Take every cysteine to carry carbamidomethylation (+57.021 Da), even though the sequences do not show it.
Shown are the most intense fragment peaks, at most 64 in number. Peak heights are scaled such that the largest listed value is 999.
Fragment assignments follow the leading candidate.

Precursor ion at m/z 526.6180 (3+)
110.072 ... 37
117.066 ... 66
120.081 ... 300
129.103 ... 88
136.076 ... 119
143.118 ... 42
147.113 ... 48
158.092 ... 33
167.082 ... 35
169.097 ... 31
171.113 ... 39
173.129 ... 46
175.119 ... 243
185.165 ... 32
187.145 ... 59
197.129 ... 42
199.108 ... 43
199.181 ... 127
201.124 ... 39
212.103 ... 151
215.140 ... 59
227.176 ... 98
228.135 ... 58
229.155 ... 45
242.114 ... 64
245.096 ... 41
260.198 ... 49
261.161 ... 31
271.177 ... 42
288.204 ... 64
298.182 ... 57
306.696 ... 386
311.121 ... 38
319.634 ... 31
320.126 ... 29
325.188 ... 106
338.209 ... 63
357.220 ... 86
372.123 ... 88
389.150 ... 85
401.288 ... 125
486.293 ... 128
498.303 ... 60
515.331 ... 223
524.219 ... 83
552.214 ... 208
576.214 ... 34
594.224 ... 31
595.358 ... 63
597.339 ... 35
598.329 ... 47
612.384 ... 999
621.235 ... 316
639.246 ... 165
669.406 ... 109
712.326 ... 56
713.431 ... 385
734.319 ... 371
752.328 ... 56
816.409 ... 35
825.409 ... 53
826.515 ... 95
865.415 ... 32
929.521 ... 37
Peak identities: y1+ (175.119) | y2+ (288.204) | y3+ (401.288) | y4+ (515.331) | y5+ (612.384) | y5++ (306.696) | y6+ (713.431) | y6++ (357.220) | y7+ (826.515) | y10++ (595.358) | b3+ (242.114) | b4+ (389.150) | b5+ (552.214) | b6+ (639.246) | b7+ (752.328) | b8+ (865.415) | y1-NH3+ (158.092) | y2-NH3+ (271.177) | y4-NH3+ (498.303) | y5-NH3++ (298.182) | b6-H2O+ (621.235) | b7-H2O+ (734.319) | a2+ (117.066) | a5+ (524.219) | internal TP-CO (171.113) | internal SI-CO (173.129) | internal IT-CO (187.145) | internal IT-H2O (197.129) | internal TP (199.108) | internal II-CO (199.181) | internal SI (201.124) | internal PN (212.103) | internal IT (215.140) | internal II (227.176) | internal NI (228.135) | internal PM[Oxidation] (245.096) | internal PNI (325.188) | imm(Y) (136.076)
Leading candidate: GSPM[Oxidation]YSIITPNILR
Confidence in the match: 0.90
Alternative assignments: GSP[Oxidation]MYSIITPNILR, 0.05
Localization is not certain.
Modifications: oxidation on M4
Monoisotopic mass: 1576.8283 Da
Intensity explained: 77%
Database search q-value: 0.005
Specificity: one end was not made by the enzyme

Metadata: The sample under study is from Homo sapiens. Sample details: material: skin; fraction: lower gel band. Protease for the digest: trypsin. Spectra were recorded on Orbitrap Eclipse using HCD fragmentation.